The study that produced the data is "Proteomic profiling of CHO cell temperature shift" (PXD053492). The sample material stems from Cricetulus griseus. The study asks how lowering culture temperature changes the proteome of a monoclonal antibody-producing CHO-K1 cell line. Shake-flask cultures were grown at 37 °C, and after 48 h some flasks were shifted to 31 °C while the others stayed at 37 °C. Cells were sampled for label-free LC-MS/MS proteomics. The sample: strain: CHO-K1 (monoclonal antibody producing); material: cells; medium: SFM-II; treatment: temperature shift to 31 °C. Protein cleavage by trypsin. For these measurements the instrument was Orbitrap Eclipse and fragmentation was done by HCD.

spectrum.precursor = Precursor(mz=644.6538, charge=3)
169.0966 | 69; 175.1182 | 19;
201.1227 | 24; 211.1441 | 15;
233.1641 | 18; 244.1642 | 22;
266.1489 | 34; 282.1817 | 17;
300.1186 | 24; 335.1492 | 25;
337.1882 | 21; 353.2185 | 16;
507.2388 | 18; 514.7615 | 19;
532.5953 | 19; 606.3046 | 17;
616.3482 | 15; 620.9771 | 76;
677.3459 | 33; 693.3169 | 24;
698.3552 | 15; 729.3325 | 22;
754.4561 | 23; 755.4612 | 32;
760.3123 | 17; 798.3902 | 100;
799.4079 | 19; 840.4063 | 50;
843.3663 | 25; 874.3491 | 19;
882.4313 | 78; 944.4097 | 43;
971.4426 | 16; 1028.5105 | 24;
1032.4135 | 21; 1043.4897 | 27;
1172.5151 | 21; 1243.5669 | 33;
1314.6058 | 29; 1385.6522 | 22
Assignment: APPAPLAAAEVTNSGHSGER
P(correct): 0.99
Other contenders: none close
Calculated mass: 1930.9497 Da; Order taken from the database: P5-L6, S14-E19
Identified fragments:
  798.3902 y(16)++
  882.4313 y(18)++
  620.9771 y(19)+++
  169.0966 b(2)
  944.4097 y(9)
  266.1489 b(3)
  1243.5669 y(12)
  1314.6058 y(13)
  1043.4897 y(10)
  843.3663 y(8)
  693.3169 y(14)++
  201.1227 int VT
  1385.6522 y(14)
  729.3325 y(7)
  337.1882 b(4)
  1172.5151 y(11)
  175.1182 y(1)
  282.1817 int APL
  353.2185 int APLA
  211.1441 int PL
Probable second peptide in the scan: DTTMYAVSADSK/2 at m/z 644.79, with y(5) 507.2388, y(6) 606.3046, y(7) 677.3459, y(8) 840.4063, y(9) 971.4426